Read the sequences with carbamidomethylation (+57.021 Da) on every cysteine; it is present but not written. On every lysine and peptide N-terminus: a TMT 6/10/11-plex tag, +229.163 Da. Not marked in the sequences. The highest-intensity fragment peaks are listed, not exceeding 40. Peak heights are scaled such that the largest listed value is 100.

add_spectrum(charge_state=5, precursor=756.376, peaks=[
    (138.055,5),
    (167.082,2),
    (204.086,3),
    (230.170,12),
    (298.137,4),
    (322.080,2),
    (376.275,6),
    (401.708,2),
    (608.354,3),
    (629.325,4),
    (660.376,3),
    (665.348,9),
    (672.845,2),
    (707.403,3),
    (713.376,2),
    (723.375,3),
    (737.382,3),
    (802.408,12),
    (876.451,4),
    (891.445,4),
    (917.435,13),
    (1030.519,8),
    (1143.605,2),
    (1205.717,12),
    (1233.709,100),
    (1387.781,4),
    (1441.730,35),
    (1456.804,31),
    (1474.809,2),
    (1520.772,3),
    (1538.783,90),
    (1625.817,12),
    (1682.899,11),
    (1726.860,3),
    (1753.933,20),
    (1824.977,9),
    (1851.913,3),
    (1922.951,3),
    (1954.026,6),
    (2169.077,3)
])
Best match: STLESEKPGS(ph)PEAAETSPPSNIIDHCEK - 0.99
Mods: phosphorylation on S10; Calculated monoisotopic mass: 3776.8425 Da; Backbone bonds with an ion: 18 of 27; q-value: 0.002; Organism: Homo sapiens; Order not shown by the fragments: S1-E4, S5-E6, P8-G9, S10-A13, C26-E27
Assignments:
* 1233.709 = b7
* 1538.783 = y11
* 1441.730 = y10
* 1456.804 = b10-H3PO4
* 1753.933 = b13-H3PO4
* 917.435 = y5
* 802.408 = y4
* 230.170 = tag ion
* 1625.817 = y12
* 1205.717 = a7
* 1682.899 = b12-H3PO4
* 665.348 = y3
* 1824.977 = b14-H3PO4
* 1030.519 = y6
* 1954.026 = b15-H3PO4
* 376.275 = y1
* 298.137 = int PEA
* 876.451 = b6
* 1387.781 = b9
* 629.325 = y8(2+)
* 660.376 = b4
* 608.354 = b7-H2O(2+)
* 1922.951 = b14
* 1726.860 = y13
* 1851.913 = b13
* 1520.772 = y11-H2O
* 401.708 = y4(2+)
* 672.845 = y9(2+)
* 322.080 = int PGS(ph)
* 1143.605 = y7

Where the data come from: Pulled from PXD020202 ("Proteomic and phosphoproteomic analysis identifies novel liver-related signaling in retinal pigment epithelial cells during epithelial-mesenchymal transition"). The sample was taken from Homo sapiens. Recorded for this sample: strain: hiPSC-derived retinal pigment epithelium (from IMR-90 fibroblast iPSCs); material: cells. The protease here was trypsin. MS/MS acquired on Q Exactive. Processing: isotope clusters collapsed and converted to charge 1; other peaks left as measured.